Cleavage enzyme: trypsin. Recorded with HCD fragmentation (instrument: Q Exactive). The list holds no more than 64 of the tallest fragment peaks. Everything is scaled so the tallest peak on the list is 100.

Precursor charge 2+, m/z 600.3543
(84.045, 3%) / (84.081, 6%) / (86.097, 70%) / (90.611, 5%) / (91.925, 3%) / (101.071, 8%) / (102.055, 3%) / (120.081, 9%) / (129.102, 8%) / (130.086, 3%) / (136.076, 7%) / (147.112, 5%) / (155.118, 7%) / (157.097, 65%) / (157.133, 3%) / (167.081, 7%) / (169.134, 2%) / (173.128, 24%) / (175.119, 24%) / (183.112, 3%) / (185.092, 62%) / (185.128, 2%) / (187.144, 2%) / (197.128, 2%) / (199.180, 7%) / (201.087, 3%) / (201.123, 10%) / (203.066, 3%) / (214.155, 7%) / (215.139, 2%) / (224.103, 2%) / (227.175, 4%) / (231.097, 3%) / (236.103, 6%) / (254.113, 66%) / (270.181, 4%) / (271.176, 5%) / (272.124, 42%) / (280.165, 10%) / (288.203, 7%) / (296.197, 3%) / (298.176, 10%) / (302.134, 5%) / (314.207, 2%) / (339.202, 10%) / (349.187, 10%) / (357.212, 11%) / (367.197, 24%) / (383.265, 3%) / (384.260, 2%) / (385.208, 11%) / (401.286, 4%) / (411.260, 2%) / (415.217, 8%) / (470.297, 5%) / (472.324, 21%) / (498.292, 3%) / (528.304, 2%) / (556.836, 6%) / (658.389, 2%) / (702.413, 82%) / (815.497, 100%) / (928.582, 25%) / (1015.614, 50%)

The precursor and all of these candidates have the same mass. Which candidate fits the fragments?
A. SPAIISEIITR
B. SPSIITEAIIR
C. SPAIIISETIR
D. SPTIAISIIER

Choice B (SPSIITEAIIR).

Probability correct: 0.99
Assigned peaks: 175.119 (y1), 288.203 (y2), 401.286 (y3), 472.324 (y4), 702.413 (y6), 815.497 (y7), 928.582 (y8), 1015.614 (y9), 556.836 (y10++), 185.092 (b2), 272.124 (b3), 385.208 (b4), 498.292 (b5), 271.176 (y2-NH3), 384.260 (y3-NH3), 167.081 (b2-H2O), 254.113 (b3-H2O), 367.197 (b4-H2O), 157.097 (a2), 357.212 (a4), 470.297 (a5), 157.133 (internal AI-CO), 173.128 (internal SI-CO), 183.112 (internal SI-H2O), 185.128 (internal AI), 187.144 (internal IT-CO), 197.128 (internal IT-H2O), 199.180 (internal II-CO), 201.087 (internal EA), 201.123 (internal SI), 215.139 (internal IT), 227.175 (internal II), 231.097 (internal TE), 280.165 (internal PSI-H2O), 296.197 (internal SII-H2O), 298.176 (internal PSI), 302.134 (internal TEA), 314.207 (internal SII), 411.260 (internal PSII), 415.217 (internal ITEA), 84.045 (immonium E-H2O), 86.097 (immonium L/I), 102.055 (immonium E)